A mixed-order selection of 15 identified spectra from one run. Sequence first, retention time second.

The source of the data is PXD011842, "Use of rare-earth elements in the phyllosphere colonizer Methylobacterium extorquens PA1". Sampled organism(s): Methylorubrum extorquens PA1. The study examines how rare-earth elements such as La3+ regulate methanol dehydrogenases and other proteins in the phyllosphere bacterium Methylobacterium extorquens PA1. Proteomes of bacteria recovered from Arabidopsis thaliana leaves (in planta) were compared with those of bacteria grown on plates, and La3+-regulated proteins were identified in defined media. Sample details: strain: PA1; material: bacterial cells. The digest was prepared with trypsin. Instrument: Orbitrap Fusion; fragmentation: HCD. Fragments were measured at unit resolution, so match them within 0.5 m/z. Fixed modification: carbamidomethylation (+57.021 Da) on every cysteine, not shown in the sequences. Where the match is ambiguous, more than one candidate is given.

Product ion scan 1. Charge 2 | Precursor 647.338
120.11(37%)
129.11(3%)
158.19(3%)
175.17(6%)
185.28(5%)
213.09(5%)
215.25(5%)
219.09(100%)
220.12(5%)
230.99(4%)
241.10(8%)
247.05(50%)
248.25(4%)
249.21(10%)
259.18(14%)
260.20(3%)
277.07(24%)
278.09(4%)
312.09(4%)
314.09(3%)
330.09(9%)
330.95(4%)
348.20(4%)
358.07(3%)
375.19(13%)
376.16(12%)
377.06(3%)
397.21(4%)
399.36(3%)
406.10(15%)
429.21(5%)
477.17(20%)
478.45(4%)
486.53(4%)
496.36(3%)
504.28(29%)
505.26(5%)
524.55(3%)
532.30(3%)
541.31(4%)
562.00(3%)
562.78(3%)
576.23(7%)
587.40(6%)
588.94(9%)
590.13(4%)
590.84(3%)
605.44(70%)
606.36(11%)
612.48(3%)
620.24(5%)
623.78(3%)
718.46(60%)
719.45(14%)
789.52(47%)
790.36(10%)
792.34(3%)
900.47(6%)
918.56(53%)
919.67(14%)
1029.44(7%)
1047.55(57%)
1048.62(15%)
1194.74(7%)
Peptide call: VFEEALTETVR
Match probability: 0.99
Next best: none found
Peak labels: 219.09 [a2], 605.44 [y5], 718.46 [y6], 1047.55 [y9], 918.56 [y8], 247.05 [b2], 789.52 [y7], 120.11 [immonium F], 504.28 [y4], 477.17 [a4], 1048.62 [y9 M+1], 719.45 [y6 M+1], 919.67 [y8 M+1], 375.19 [y3], 606.36 [y5 M+1], 588.94 [y10-H2O++], 1194.74 [y10], 1029.44 [y9-H2O], 576.23 [b5], 175.17 [y1], 900.47 [y8-H2O], 587.40 [y5-H2O], 348.20 [a3], 158.19 [y1-NH3]
Recorded at 55.8 min

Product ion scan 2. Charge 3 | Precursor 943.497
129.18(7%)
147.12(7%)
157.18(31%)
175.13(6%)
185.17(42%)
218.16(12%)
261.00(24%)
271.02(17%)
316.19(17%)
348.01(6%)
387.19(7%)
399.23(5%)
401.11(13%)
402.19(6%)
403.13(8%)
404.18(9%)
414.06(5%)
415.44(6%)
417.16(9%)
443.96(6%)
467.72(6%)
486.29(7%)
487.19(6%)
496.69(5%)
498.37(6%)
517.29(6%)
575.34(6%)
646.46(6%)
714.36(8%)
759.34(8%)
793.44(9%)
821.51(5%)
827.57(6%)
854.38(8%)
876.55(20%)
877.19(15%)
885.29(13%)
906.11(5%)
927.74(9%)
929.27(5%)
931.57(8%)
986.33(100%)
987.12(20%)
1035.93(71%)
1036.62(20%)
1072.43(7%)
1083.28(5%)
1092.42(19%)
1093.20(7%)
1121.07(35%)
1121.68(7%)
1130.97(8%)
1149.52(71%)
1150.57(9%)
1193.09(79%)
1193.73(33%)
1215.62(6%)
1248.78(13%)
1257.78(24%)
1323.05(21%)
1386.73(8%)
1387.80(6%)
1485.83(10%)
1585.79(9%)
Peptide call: AIMESGGLVSDAIVVGIVADRIEEADAK
Match probability: 0.99
Next best: none found
Peak labels: 986.33 [y19++], 1193.09 [y24++], 1149.52 [y23++], 1035.93 [y20++], 185.17 [b2], 1121.07 [y22++], 157.18 [a2], 1323.05 [y26++], 1092.42 [y21++], 316.19 [b3], 1248.78 [b25++], 885.29 [y17++], 218.16 [y2], 1485.83 [y14], 404.18 [y4], 417.16 [a4], 759.34 [b8], 1386.73 [y13], 931.57 [y8], 387.19 [y4-NH3], 129.18 [y1-H2O], 147.12 [y1], 1387.80 [y13 M+1], 646.46 [b7], 1083.28 [y21-H2O++]
Recorded at 103.5 min

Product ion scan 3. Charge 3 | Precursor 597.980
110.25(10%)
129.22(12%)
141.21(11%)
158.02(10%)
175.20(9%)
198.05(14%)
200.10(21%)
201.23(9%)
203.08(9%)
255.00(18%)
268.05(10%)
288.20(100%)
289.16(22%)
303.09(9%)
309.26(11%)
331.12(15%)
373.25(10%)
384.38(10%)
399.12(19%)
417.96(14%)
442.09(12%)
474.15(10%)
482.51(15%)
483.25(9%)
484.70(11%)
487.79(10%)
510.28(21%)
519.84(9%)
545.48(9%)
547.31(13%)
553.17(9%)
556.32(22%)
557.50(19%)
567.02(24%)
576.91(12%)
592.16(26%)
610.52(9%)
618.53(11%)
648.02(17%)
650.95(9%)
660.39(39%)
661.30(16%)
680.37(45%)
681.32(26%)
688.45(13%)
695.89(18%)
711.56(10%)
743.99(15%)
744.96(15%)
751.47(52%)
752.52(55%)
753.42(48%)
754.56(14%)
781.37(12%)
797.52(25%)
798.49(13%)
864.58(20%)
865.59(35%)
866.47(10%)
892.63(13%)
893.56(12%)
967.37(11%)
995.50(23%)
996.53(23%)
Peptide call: RNVGEPGATLHWADLR
Match probability: 0.99
Next best: none found
Peak labels: 288.20 [y2], 752.52 [y14-H2O++ or b14++], 660.39 [y5], 592.16 [precursor-H2O+++], 797.52 [y6], 567.02 [b11++], 995.50 [b10], 556.32 [b5], 661.30 [y5 M+1], 798.49 [y6 M+1], 442.09 [b9++], 129.22 [a1], 781.37 [b8], 110.25 [immonium H], 175.20 [y1]
Recorded at 46.1 min

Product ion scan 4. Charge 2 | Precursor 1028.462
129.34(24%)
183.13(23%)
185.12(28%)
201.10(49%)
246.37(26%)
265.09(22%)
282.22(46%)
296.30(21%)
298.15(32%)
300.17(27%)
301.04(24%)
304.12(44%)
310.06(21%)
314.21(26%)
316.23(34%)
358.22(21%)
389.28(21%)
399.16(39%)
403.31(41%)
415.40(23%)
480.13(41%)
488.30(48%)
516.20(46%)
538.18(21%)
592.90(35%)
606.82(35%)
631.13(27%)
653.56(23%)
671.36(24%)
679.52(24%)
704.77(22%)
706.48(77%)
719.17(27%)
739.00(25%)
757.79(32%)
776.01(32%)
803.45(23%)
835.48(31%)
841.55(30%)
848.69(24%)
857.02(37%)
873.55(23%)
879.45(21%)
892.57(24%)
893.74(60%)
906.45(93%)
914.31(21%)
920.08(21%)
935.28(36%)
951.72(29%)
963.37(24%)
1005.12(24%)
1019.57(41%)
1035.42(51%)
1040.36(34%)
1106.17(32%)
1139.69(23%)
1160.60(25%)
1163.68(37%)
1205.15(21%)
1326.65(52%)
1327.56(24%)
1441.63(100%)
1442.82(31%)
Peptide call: VTDSLVDYQEAEAEMEAR
Match probability: 0.99
Next best: none found
Peak labels: 1441.63 [y12], 906.45 [y8], 706.48 [y6], 893.74 [b8], 1326.65 [y11], 1035.42 [y9], 201.10 [b2], 488.30 [a5 or y4-H2O], 516.20 [b5], 403.31 [b4], 1019.57 [precursor-H2O++], 1163.68 [y10], 316.23 [b3], 298.15 [b3-H2O], 1442.82 [y12 M+1], 835.48 [y7], 246.37 [y2], 1327.56 [y11 M+1], 183.13 [b2-H2O], 358.22 [y3-NH3]
Recorded at 70.0 min

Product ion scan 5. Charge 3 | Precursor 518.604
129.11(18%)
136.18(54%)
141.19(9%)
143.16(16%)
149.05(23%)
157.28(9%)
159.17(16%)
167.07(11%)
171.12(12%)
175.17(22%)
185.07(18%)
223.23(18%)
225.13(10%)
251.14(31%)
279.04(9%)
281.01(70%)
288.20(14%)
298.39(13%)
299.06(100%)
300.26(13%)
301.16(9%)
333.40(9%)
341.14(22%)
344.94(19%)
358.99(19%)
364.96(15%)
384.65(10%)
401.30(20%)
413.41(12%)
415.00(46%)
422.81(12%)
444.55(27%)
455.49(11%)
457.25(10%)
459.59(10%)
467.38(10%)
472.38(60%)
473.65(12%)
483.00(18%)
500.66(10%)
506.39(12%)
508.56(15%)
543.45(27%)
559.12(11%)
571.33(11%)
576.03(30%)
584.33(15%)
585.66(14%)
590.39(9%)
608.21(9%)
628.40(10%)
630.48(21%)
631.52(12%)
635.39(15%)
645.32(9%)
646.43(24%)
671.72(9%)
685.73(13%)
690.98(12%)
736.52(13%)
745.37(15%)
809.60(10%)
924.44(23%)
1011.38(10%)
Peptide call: KGFPESYDSAALLR
Match probability: 0.99
Next best: none found
Peak labels: 472.38 [y4], 136.18 [immonium Y], 543.45 [y5], 646.43 [b6], 924.44 [b8], 175.17 [y1], 630.48 [y6], 401.30 [y3], 745.37 [y7], 288.20 [y2], 506.39 [b9++], 628.40 [b6-H2O]
Recorded at 52.8 min

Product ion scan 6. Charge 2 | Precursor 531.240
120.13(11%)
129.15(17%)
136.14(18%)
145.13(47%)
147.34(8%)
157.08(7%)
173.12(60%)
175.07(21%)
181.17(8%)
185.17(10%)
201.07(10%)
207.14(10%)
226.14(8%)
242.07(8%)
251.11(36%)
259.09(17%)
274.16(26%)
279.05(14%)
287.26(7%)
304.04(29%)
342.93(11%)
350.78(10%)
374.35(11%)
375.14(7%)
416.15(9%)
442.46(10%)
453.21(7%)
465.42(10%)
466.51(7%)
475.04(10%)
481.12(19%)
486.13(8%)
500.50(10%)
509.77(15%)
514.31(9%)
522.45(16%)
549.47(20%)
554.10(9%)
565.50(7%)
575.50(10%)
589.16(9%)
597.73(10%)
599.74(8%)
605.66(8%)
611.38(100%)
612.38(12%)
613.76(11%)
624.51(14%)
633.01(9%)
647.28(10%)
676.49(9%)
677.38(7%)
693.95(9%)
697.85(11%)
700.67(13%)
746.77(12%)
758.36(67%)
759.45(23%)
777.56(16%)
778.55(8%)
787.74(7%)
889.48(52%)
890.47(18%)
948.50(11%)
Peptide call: TAMFGSYER
Match probability: 0.99
Next best: none found
Peak labels: 611.38 [y5], 758.36 [y6], 173.12 [b2], 889.48 [y7], 145.13 [a2], 304.04 [y2 or b3], 759.45 [y6 M+1], 175.07 [y1], 890.47 [y7 M+1], 136.14 [immonium Y], 522.45 [precursor-H2O++], 612.38 [y5 M+1], 120.13 [immonium F], 554.10 [y4], 157.08 [y1-H2O]
Recorded at 39.4 min

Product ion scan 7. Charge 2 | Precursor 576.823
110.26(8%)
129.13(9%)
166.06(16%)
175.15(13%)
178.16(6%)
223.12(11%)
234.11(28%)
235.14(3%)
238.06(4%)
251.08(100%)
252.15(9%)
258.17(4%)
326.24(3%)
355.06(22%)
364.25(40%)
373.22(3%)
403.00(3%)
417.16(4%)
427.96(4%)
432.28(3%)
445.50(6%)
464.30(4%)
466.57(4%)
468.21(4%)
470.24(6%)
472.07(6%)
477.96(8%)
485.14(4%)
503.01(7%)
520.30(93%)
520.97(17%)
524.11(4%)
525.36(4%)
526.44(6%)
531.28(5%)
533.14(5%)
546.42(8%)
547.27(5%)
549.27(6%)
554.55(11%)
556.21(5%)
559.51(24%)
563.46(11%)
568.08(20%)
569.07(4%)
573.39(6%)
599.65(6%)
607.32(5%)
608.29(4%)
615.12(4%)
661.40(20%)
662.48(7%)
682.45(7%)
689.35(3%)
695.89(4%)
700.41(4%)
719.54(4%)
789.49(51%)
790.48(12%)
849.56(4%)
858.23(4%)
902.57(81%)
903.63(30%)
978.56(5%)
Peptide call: LHLKDEIER
Match probability: 0.99
Next best: none found
Peak labels: 251.08 [b2], 520.30 [y8++], 902.57 [y7], 789.49 [y6], 364.25 [b3], 903.63 [y7 M+1], 661.40 [y5], 568.08 [precursor-H2O++], 175.15 [y1], 790.48 [y6 M+1], 223.12 [a2], 110.26 [immonium H], 546.42 [y4], 662.48 [y5 M+1], 607.32 [b5], 978.56 [b8], 849.56 [b7], 417.16 [y3]
Recorded at 21.0 min

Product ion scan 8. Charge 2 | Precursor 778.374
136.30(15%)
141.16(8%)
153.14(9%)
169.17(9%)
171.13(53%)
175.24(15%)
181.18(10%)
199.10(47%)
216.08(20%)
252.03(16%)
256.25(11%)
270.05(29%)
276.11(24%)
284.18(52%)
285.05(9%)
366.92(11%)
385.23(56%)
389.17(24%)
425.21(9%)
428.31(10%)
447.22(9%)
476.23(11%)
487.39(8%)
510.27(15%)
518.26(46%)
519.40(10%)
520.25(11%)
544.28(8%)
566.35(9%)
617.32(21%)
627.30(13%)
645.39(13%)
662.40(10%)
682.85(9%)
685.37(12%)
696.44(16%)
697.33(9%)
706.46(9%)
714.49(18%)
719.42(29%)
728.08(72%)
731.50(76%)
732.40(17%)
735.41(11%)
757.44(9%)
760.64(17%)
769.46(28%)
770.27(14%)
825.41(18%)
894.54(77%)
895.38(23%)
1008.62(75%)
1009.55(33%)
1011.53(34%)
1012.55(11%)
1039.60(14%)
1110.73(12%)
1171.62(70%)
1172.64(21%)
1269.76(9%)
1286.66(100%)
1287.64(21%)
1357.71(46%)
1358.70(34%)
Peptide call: TPADYNYNVEITR
Match probability: 0.99
Next best: none found
Peak labels: 1286.66 [y10], 894.54 [y7], 731.50 [y6], 1008.62 [y8], 728.08 [y12++], 1171.62 [y9], 385.23 [b4], 171.13 [a2], 199.10 [b2], 1357.71 [y11], 518.26 [y4], 1358.70 [y11 M+1], 1009.55 [y8 M+1], 270.05 [b3], 769.46 [precursor-H2O++], 276.11 [y2], 389.17 [y3], 895.38 [y7 M+1], 1287.64 [y10 M+1], 617.32 [y5], 1172.64 [y9 M+1], 825.41 [b7], 732.40 [y6 M+1], 175.24 [y1], 645.39 [b6-NH3], 520.25 [a5], 181.18 [b2-H2O], 662.40 [b6], 519.40 [y4 M+1]
Recorded at 49.7 min

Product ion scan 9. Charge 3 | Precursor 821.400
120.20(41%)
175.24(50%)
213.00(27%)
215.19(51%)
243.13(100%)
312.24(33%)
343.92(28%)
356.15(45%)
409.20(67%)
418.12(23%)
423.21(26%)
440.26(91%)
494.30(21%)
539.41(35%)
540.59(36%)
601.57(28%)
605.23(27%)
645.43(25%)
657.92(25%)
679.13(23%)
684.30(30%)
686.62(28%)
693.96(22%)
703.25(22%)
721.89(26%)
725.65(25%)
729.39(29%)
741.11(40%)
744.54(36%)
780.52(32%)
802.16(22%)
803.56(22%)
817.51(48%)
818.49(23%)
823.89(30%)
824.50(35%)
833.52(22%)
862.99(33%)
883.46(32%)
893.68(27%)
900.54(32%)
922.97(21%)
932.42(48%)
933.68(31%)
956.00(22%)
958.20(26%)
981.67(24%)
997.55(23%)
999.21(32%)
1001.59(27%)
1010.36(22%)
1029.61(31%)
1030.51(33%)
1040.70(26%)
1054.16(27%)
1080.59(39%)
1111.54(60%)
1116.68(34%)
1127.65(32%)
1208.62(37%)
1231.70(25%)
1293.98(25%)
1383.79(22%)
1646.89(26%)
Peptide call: IELLLDHGSFEEFDMFVQHR
Match probability: 0.99
Next best: none found
Peak labels: 243.13 [b2], 440.26 [y3], 215.19 [a2], 175.24 [y1], 932.42 [y7], 817.51 [y6], 356.15 [b3], 120.20 [immonium F], 741.11 [y18+++], 1208.62 [y9], 540.59 [y8++], 539.41 [y4], 312.24 [y2], 883.46 [y14++], 823.89 [b14++], 686.62 [y5], 343.92 [y5++], 1054.16 [y17++], 423.21 [y3-NH3], 418.12 [b7++], 818.49 [y6 M+1], 997.55 [y16++], 1383.79 [b12], 703.25 [y17+++]
Recorded at 89.6 min

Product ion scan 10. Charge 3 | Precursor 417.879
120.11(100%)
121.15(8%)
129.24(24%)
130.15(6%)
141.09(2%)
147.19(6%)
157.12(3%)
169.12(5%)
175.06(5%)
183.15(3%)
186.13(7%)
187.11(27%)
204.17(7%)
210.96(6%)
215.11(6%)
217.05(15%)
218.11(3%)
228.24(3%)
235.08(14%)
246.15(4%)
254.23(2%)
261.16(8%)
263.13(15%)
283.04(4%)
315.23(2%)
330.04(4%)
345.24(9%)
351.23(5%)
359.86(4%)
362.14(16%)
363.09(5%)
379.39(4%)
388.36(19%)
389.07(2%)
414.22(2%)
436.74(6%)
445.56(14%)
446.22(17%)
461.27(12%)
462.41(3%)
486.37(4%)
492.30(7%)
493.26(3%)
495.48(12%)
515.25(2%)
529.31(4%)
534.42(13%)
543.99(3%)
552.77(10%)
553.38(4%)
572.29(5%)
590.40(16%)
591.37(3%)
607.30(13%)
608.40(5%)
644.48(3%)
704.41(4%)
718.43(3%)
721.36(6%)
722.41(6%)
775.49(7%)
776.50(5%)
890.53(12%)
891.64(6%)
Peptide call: FDVDGKEVTGGK
Match probability: 0.99
Next best: none found
Peak labels: 120.11 [immonium F], 187.11 [y2-NH3], 129.24 [y1-H2O], 388.36 [y8++], 590.40 [y6], 362.14 [b3 or y4], 263.13 [b2], 445.56 [b8++ or y9++], 235.08 [a2], 461.27 [y5], 495.48 [y10++], 890.53 [y9 or b8], 552.77 [y11++], 345.24 [y4-NH3 or b3-NH3], 261.16 [y3], 775.49 [y8], 186.13 [y2-H2O], 204.17 [y2], 147.19 [y1], 359.86 [y7++], 591.37 [y6 M+1], 462.41 [y5 M+1], 718.43 [y7]
Recorded at 31.4 min

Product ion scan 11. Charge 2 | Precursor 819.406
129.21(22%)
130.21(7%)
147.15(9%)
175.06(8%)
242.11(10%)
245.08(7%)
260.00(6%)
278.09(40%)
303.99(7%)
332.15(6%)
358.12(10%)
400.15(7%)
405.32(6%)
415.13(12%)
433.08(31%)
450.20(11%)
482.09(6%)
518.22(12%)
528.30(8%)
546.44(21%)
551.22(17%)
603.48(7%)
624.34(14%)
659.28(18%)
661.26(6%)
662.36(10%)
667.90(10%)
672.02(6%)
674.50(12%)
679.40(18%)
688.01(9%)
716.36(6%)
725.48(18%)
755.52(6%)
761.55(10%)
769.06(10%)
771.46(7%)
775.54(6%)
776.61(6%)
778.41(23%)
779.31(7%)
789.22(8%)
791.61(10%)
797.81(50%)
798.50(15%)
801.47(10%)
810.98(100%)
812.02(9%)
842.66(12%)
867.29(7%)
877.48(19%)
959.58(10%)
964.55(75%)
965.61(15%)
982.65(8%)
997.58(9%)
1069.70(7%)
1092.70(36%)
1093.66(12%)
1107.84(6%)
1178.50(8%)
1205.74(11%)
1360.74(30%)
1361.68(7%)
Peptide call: TSDELKSVVQTGDMK
Match probability: 0.99
Next best: none found
Peak labels: 964.55 [y9], 278.09 [y2], 1092.70 [y10], 433.08 [b4], 1360.74 [b13], 778.41 [y7], 129.21 [y1-H2O], 546.44 [b5], 877.48 [y8], 679.40 [y6], 725.48 [y13++], 551.22 [y5], 965.61 [y9 M+1], 1093.66 [y10 M+1], 674.50 [b6], 415.13 [b4-H2O], 518.22 [a5], 1205.74 [y11], 450.20 [y4], 667.90 [y12++], 761.55 [b7], 959.58 [b9], 769.06 [y14++], 662.36 [y6-NH3], 147.15 [y1], 528.30 [b5-H2O], 603.48 [y11++], 303.99 [b3], 1361.68 [b13 M+1], 779.31 [y7 M+1], 1069.70 [b10-H2O], 405.32 [a4], 661.26 [y6-H2O]
Recorded at 39.1 min

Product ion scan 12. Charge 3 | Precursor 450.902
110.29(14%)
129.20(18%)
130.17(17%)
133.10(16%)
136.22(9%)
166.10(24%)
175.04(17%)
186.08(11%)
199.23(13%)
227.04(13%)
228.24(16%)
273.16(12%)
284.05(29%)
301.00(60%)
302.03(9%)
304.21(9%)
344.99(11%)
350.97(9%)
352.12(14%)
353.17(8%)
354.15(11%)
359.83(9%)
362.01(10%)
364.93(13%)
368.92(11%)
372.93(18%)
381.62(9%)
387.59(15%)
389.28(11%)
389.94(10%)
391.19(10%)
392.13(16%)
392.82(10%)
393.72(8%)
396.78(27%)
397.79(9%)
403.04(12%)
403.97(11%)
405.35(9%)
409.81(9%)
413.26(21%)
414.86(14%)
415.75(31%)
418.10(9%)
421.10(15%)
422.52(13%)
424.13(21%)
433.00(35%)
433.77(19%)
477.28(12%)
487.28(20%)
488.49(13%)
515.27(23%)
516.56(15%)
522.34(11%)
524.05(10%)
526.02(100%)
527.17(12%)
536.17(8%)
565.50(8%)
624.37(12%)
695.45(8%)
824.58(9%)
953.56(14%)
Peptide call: YHPEEAHALKR
Match probability: 0.99
Next best: none found
Peak labels: 526.02 [y9++], 301.00 [b2], 433.00 [b7++], 487.28 [y4], 175.04 [y1], 953.56 [y8], 624.37 [y5], 273.16 [a2], 477.28 [y8++], 824.58 [y7], 695.45 [y6]
Recorded at 8.7 min

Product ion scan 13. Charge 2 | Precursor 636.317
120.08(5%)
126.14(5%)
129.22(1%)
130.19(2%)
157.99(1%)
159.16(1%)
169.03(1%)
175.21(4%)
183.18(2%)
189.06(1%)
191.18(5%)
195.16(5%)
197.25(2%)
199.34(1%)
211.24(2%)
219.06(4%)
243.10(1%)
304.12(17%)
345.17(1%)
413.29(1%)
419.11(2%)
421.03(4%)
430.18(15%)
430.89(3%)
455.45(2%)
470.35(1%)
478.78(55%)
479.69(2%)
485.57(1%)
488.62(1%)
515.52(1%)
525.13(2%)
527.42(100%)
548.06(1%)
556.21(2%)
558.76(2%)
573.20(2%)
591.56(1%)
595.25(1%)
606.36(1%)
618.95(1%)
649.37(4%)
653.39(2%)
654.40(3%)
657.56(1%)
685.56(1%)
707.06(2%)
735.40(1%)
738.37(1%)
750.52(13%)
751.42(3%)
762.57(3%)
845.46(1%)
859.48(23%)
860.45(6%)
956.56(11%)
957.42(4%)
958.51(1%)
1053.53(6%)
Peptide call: FAPPPLTEDER
Match probability: 0.99
Next best: none found
Peak labels: 527.42 [y9++], 478.78 [y8++], 859.48 [y7], 304.12 [y2], 430.18 [y7++], 956.56 [y8], 1053.53 [y9], 860.45 [y7 M+1], 191.18 [a2], 957.42 [y8 M+1], 219.06 [b2], 175.21 [y1], 649.37 [y5], 419.11 [y3]
Recorded at 49.3 min

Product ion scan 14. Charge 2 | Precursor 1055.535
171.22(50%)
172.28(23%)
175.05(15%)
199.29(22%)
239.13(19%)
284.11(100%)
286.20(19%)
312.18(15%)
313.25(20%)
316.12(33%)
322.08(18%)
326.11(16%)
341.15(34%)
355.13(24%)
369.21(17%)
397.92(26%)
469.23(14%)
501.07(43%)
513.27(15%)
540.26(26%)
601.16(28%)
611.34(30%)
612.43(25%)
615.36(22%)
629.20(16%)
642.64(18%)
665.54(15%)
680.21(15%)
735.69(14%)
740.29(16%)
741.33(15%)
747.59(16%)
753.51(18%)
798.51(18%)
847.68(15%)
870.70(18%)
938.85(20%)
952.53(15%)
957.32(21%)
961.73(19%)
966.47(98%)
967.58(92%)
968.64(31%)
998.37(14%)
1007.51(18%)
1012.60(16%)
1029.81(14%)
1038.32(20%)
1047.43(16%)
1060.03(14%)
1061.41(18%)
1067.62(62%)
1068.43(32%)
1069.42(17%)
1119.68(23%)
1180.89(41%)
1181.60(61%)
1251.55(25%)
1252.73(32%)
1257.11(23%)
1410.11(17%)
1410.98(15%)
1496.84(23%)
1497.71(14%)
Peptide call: AVILGCSGTALTPEEAAFFR
Match probability: 0.99
Next best: none found
Peak labels: 284.11 [b3], 966.47 [y8], 1067.62 [y9], 171.22 [b2], 1180.89 [y10], 1068.43 [y9 M+1], 611.34 [y5], 540.26 [y4], 1251.55 [y11], 1496.84 [y14], 322.08 [y2], 369.21 [a4], 740.29 [y6 or b8-H2O], 175.05 [y1], 1497.71 [y14 M+1], 469.23 [y3]
Recorded at 86.0 min

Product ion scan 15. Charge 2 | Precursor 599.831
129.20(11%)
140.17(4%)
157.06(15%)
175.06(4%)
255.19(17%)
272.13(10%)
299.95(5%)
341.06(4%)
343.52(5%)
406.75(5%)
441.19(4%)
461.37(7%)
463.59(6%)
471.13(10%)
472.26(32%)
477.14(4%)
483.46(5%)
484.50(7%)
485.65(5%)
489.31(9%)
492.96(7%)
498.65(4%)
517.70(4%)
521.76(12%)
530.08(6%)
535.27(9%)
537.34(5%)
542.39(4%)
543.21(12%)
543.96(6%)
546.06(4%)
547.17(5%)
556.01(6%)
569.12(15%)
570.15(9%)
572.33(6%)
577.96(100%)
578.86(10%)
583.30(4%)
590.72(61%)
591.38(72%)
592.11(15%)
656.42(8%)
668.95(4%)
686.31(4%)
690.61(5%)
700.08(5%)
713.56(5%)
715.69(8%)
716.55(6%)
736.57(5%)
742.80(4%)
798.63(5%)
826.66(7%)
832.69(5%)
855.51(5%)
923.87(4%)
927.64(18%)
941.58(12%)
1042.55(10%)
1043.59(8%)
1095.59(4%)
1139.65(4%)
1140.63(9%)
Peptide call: RTPETQLTPR
Match probability: 0.99
Next best: none found
Peak labels: 590.72 [precursor-H2O++], 927.64 [b8], 255.19 [y2-NH3], 157.06 [y1-H2O], 521.76 [y9++], 941.58 [y8], 129.20 [a1], 272.13 [y2], 1042.55 [y9], 471.13 [y8++], 1043.59 [y9 M+1], 484.50 [b4], 713.56 [b6], 175.06 [y1]
Recorded at 16.5 min